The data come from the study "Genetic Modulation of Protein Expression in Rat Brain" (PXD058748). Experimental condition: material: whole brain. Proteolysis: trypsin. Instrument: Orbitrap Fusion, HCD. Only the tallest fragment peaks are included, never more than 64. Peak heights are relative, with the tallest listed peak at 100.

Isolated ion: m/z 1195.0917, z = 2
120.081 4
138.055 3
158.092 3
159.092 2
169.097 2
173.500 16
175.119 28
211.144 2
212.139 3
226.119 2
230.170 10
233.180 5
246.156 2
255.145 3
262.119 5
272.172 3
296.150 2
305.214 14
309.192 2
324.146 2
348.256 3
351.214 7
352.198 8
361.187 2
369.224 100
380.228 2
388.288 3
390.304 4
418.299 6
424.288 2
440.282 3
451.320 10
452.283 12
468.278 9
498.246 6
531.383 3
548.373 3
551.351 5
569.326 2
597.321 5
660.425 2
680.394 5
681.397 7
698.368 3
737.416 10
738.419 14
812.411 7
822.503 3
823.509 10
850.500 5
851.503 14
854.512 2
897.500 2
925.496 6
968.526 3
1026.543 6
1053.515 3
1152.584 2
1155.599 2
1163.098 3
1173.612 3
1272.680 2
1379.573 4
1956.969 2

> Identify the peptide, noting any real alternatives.
[TMTpro]-YETNLTFVGC[Carbamidomethyl]VGM[Oxidation]LDPPR
Certainty: 0.99
Competing matches: none

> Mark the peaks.
369.22 → y3+
175.12 → y1+
305.21 → whole tag
468.28 → b1+
352.20 → y3-NH3+
351.21 → y3-H2O+
812.41 → b4+
1026.54 → b6+
925.50 → b5+
597.32 → b2+
120.08 → imm(F)
698.37 → b3+
255.15 → y2-NH3+
1173.61 → b7+
1163.10 → precursor-CH4SO++
1053.52 → y10-CH4SO+
272.17 → y2+
440.28 → a1+
158.09 → y1-NH3+
1956.97 → b15-CH4SO+
897.50 → a5+
1272.68 → b8+
1155.60 → b7-H2O+
569.33 → a2+
1152.58 → y11-CH4SO+

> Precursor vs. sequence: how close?
Theoretical m/z = 1195.0962, thus error = -3.8 ppm.

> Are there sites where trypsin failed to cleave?
No, none.

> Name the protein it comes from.
Sarcoplasmic/endoplasmic reticulum calcium ATPase 2 (Atp2a2, P11507), residues 586 to 603 (other genes whose proteins hold it: 2).

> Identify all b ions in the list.
b1, b2, b3, b4, b5, b6, b7 and b8.